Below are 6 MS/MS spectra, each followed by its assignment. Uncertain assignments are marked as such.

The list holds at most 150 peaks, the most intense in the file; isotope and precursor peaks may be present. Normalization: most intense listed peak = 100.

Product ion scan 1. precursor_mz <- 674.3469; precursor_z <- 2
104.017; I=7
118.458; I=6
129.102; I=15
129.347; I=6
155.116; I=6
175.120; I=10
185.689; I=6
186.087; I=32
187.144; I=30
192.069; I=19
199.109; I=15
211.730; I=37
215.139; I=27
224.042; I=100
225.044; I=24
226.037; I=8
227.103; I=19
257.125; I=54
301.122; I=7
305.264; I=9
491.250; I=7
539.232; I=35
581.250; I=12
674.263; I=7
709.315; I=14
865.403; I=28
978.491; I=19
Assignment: ANAILGVSMAC[+71.0371]AR (0.90)
Protein match: Enolase (eno, P37869)
Assigned peaks:
m/z 175.12: y(1)
m/z 709.32: y(6)
m/z 865.40: y(8)
m/z 978.49: y(9)
m/z 186.09: b(2)
m/z 257.13: b(3)

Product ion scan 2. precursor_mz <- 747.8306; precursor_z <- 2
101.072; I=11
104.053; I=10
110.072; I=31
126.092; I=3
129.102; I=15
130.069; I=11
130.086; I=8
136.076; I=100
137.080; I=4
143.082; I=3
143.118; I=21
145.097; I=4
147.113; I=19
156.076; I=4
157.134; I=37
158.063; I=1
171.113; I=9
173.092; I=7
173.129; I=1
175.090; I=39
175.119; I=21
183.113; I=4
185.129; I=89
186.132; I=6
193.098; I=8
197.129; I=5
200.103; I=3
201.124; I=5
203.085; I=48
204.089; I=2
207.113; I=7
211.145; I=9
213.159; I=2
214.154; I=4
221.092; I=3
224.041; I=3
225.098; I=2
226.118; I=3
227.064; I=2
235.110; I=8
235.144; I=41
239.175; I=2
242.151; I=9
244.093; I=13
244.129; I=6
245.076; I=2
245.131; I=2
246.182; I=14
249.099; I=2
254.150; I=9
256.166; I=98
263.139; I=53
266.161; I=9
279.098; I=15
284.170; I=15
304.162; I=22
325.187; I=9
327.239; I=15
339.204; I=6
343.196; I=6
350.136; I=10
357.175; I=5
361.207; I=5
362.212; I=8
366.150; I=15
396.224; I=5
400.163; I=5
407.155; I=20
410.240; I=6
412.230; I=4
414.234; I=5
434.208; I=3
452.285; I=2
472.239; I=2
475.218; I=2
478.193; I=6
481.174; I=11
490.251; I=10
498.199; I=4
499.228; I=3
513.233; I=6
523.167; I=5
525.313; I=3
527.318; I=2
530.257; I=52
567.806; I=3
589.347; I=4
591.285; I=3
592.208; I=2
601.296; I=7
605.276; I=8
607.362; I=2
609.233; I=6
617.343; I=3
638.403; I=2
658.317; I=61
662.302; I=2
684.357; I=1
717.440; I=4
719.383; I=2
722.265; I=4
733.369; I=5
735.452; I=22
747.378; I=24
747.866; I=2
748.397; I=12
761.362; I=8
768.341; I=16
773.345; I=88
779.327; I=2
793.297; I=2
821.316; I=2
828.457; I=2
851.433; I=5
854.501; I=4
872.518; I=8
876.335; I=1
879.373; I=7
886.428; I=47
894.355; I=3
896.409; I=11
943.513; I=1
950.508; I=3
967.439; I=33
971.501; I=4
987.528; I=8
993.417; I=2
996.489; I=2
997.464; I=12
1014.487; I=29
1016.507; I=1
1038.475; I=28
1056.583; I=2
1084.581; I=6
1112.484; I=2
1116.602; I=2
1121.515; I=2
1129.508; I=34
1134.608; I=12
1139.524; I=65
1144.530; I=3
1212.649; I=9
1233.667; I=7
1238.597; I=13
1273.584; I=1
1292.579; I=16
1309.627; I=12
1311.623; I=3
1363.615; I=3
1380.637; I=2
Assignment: MAYDQIDGAPEER (0.99)
Mass error: +0.7 ppm | Protein match: Elongation factor Tu (tuf, P33166)
Assigned peaks:
m/z 175.12: y(1)
m/z 304.16: y(2)
m/z 530.26: y(4)
m/z 601.30: y(5)
m/z 658.32: y(6)
m/z 773.35: y(7)
m/z 886.43: y(8)
m/z 1014.49: y(9)
m/z 1129.51: y(10)
m/z 1292.58: y(11)
m/z 1363.62: y(12)
m/z 203.09: b(2)
m/z 366.15: b(3)
m/z 481.17: b(4)
m/z 609.23: b(5)
m/z 513.23: y(4)-NH3
m/z 997.46: y(9)-NH3
m/z 1112.48: y(10)-NH3
m/z 592.21: b(5)-NH3
m/z 175.09: a(2)
m/z 226.12: GAP internal
m/z 244.09: DGA internal
m/z 350.14: AYD internal
m/z 357.18: DQI internal
m/z 407.16: YDQ internal
m/z 478.19: AYDQ internal
m/z 101.07: Imm-Q
m/z 104.05: Imm-M
m/z 136.08: Imm-Y
m/z 137.08: Imm-Y 13C
m/z 204.09: b(2) 13C

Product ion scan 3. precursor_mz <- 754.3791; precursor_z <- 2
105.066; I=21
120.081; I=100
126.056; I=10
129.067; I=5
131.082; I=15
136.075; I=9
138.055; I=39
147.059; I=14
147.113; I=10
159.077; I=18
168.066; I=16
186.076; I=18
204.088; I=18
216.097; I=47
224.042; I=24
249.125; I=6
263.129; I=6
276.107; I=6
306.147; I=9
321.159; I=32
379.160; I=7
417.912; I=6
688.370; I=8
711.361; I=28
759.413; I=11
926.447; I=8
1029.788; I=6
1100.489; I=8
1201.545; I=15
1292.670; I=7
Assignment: SQYEQLAE(me)QNRK (0.25) or SQYEQLAEQNR(me)K (0.15)
Assigned peaks for the first candidate:
m/z 147.11: y(1)
m/z 688.37: y(5)
m/z 759.41: y(6)
m/z 1292.67: y(10)
m/z 216.10: b(2)
m/z 379.16: b(3)
m/z 136.08: Imm-Y

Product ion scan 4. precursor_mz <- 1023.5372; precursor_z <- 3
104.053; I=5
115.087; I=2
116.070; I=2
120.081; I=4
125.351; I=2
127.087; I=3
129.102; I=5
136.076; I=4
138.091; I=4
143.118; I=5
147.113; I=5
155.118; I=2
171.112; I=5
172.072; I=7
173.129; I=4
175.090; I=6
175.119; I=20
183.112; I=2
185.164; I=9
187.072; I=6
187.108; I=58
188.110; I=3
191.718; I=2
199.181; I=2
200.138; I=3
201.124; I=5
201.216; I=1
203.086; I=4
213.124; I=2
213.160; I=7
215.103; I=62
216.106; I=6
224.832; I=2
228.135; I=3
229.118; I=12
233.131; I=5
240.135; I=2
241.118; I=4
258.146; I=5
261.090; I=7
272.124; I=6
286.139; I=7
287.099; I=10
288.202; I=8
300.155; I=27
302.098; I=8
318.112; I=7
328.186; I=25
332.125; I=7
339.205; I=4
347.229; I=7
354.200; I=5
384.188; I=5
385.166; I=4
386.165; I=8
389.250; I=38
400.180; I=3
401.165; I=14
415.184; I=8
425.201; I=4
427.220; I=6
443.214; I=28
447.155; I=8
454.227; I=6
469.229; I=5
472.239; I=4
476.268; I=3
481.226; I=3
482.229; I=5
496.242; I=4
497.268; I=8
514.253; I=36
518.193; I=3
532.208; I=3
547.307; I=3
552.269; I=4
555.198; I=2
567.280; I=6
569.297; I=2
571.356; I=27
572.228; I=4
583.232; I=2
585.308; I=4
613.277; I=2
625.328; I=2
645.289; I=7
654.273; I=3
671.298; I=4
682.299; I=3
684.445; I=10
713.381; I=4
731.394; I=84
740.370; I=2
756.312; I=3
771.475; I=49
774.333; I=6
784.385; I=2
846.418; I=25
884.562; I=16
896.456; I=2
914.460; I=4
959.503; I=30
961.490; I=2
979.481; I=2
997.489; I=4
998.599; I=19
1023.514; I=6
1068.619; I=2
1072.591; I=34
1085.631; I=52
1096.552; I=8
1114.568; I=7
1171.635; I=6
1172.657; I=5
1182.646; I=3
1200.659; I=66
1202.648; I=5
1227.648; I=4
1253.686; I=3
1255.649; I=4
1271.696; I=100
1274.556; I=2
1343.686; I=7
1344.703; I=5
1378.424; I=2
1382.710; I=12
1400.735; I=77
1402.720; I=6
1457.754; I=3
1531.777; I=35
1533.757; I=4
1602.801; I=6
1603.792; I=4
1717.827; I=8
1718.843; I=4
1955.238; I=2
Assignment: AATGTIQN(deam)GVTVIVDGINGDVIIDPSAETVK (0.85) or AATGTIQ(deam)NGVTVIVDGINGDVIIDPSAETVK (0.05)
Mass error: -0.9 ppm | Protein match: Phosphoenolpyruvate-protein phosphotransferase (ptsI, P08838)
Assigned peaks for the first candidate:
m/z 147.11: y(1)
m/z 347.23: y(3)
m/z 476.27: y(4)
m/z 547.31: y(5)
m/z 731.39: y(7)
m/z 846.42: y(8)
m/z 959.50: y(9)
m/z 1072.59: y(10)
m/z 1171.64: y(11)
m/z 1343.69: y(13)
m/z 1457.75: y(14)
m/z 914.46: b(10)
m/z 1114.57: b(12)
m/z 1227.65: b(13)
m/z 129.10: y(1)-H2O
m/z 713.38: y(7)-H2O
m/z 384.19: b(5)-H2O
m/z 497.27: b(6)-H2O
m/z 625.33: b(7)-H2O
m/z 740.37: b(8)-H2O
m/z 896.46: b(10)-H2O
m/z 997.49: b(11)-H2O
m/z 1096.55: b(12)-H2O
m/z 115.09: a(2)

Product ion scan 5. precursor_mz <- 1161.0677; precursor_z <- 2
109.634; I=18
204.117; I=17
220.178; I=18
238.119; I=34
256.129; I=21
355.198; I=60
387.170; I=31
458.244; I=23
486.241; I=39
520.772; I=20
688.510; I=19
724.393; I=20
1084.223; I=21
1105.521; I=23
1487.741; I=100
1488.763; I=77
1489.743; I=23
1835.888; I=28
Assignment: MPSAVGYQPTLATE(me)MGQLQER (0.20) or MPSAVGYQPTLATEMGQLQE(me)R (0.20)
Assigned peaks for the first candidate:
m/z 1105.52: y(9)
m/z 1487.74: y(13)
m/z 1835.89: y(16)
m/z 387.17: b(4)
m/z 486.24: b(5)
m/z 458.24: a(5)
m/z 238.12: PSA-H2O internal
m/z 256.13: PSA internal
m/z 355.20: PSAV internal

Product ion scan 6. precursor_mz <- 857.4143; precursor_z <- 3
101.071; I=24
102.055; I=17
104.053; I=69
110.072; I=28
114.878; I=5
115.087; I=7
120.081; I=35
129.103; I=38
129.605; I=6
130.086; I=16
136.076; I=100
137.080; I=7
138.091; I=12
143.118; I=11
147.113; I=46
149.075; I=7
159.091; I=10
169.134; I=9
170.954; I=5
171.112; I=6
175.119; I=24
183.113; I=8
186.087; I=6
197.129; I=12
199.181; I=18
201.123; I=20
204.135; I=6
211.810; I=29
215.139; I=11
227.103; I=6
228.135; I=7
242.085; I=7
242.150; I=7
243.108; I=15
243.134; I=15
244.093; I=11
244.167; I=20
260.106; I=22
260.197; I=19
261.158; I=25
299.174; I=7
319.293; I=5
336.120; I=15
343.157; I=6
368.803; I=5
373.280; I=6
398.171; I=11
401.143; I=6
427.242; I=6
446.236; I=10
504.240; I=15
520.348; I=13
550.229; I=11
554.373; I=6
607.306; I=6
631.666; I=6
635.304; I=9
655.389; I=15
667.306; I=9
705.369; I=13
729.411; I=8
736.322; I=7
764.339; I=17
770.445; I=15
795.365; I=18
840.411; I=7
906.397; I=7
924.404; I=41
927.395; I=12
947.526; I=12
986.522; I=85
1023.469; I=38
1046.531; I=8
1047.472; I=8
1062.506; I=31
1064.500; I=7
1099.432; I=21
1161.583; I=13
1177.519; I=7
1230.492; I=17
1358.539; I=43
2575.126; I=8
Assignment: MVHN(-nh3)GIEYGDMQLISESYFILK (0.70)
Assigned peaks:
m/z 147.11: y(1)
m/z 260.20: y(2)
m/z 373.28: y(3)
m/z 520.35: y(4)
m/z 770.45: y(6)
m/z 986.52: y(8)
m/z 635.30: b(6)
m/z 764.34: b(7)
m/z 927.40: b(8)
m/z 550.23: b(10)++
m/z 1230.49: b(11)
m/z 1358.54: b(12)
m/z 736.32: b(13)++
m/z 129.10: y(1)-H2O
m/z 130.09: y(1)-NH3
m/z 143.12: GI-CO internal
m/z 171.11: GI internal
m/z 183.11: IS-H2O internal
m/z 201.12: IS internal
m/z 215.14: IE-CO internal
m/z 242.15: QL internal
m/z 243.13: IE internal
m/z 260.11: MQ internal
m/z 261.16: FI internal
m/z 336.12: YGD internal
m/z 398.17: SYF internal
m/z 101.07: Imm-Q
m/z 102.06: Imm-E
m/z 104.05: Imm-M
m/z 110.07: Imm-H
m/z 120.08: Imm-F
m/z 136.08: Imm-Y
m/z 137.08: Imm-Y 13C

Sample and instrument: The sample under study is from Bacillus subtilis subsp. subtilis str. 168. Cleaved with trypsin. These spectra were measured on Q Exactive.